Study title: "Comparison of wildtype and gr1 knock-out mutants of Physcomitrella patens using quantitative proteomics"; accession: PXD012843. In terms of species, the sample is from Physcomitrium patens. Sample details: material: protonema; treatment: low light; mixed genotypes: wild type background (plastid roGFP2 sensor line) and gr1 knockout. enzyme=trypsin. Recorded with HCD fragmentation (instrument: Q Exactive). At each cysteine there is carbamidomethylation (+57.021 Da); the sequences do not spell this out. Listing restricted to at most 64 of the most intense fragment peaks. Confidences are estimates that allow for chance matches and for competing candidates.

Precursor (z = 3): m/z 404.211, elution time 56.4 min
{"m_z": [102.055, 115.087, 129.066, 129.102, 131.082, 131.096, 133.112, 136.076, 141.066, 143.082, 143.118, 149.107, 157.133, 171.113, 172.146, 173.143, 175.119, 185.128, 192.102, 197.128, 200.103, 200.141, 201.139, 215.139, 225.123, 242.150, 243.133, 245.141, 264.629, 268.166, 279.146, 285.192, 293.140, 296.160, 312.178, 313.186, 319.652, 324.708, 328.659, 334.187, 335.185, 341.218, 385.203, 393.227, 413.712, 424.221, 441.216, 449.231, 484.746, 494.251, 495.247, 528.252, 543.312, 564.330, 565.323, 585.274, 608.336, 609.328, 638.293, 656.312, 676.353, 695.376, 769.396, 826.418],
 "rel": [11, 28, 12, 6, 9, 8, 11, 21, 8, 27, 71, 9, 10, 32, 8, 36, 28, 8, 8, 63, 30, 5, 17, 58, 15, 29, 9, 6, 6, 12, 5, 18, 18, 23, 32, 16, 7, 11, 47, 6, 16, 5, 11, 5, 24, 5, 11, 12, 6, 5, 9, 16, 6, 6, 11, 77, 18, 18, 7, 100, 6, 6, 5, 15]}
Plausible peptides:
1. ELAAGLAGSEHR, probability 0.99
Modified residues: none
Matched intensity: 70%
Bond coverage: 10 of 11
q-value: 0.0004
From protein: 5-methyltetrahydropteroyltriglutamate--homocysteine S-methyltransferase (LOC112295027, A9RWS2)
Location: 399-410
Precursor neutral mass: 1209.611 Da
Order not fixed by the main ion series: E1-L2
Marked peaks: a1+ (102.055), internal AA-CO (115.087), internal AG (129.066), internal AA (143.082), internal GL-CO (143.118), internal LA-CO (157.133), internal GL (171.113), y1+ (175.119), internal LA (185.128), internal AAG (200.103), a2+ (215.139), b2-H2O+ (225.123), internal AGL (242.150), b2+ (243.133), y4++ (264.629), y5++ (293.140), b3-H2O+ (296.160), y2+ (312.178), internal LAAG (313.186), y6-H2O++ (319.652), y6++ (328.659), b4+ (385.203), y8++ (413.712), b5-H2O+ (424.221), y3+ (441.216), y9++ (449.231), y10++ (484.746), y4+ (528.252), y5+ (585.274), b7-H2O+ (608.336), y6-H2O+ (638.293), y6+ (656.312), y7+ (769.396), y8+ (826.418)